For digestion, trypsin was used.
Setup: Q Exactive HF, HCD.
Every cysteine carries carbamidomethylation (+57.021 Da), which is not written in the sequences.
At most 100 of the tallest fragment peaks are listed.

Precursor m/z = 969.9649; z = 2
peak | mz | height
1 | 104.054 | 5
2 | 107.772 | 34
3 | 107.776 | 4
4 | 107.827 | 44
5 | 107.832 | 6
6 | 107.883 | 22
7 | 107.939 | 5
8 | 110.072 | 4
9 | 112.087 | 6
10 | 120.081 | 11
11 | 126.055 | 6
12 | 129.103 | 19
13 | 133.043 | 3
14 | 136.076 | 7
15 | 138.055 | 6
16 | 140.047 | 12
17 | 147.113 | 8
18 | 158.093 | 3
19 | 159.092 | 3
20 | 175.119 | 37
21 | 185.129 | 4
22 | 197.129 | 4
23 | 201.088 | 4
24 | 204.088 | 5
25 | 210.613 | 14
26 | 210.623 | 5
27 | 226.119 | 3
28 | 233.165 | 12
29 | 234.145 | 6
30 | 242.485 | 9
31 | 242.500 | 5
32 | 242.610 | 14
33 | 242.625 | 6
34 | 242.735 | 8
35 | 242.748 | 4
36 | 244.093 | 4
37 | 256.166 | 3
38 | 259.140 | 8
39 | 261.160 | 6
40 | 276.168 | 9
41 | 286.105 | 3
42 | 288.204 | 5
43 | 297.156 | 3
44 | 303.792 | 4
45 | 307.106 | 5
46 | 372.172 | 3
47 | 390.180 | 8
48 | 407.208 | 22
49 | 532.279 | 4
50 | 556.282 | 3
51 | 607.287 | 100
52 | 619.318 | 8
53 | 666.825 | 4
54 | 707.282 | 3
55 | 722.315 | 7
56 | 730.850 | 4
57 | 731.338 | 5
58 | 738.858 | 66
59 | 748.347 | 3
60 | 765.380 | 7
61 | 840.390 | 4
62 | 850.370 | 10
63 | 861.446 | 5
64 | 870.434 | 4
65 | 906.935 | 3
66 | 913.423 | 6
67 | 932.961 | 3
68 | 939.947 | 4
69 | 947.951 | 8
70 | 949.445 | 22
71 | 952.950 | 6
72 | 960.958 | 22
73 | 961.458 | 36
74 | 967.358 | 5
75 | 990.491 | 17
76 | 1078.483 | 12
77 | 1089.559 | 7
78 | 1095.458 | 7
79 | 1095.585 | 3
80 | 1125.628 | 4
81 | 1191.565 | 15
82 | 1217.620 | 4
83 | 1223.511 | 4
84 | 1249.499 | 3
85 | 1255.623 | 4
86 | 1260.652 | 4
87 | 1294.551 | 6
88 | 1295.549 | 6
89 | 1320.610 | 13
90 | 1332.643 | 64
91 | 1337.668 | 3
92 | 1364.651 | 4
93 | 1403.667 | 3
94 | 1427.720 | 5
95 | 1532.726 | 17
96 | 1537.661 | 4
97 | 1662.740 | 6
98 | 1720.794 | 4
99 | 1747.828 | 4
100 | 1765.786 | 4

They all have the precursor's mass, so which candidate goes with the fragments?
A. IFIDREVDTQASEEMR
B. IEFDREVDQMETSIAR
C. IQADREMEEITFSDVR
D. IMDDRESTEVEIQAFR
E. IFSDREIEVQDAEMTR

Best fit: E

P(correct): 99%
Assignments:
- M immonium, 104.054
- R-NH3 immonium, 112.087
- F immonium, 120.081
- y1-NH3, 158.093
- y1, 175.119
- internal-AE, 201.088
- a2, 233.165
- internal-QD, 244.093
- y2-NH3, 259.140
- b2, 261.160
- y2, 276.168
- y3-NH3, 390.180
- y3, 407.208
- y5, 607.287
- b5, 619.318
- b11++, 666.825
- y6, 722.315
- b6-NH3, 731.338
- y12++, 738.858
- y7, 850.370
- b7, 861.446
- y15++, 913.423
- y8, 949.445
- precursor-H2O++, 960.958
- precursor-NH3++, 961.458
- b8, 990.491
- y9, 1078.483
- b9, 1089.559
- y10, 1191.565
- b10, 1217.620
- y11, 1320.610
- b11, 1332.643
- b12, 1403.667
- b13, 1532.726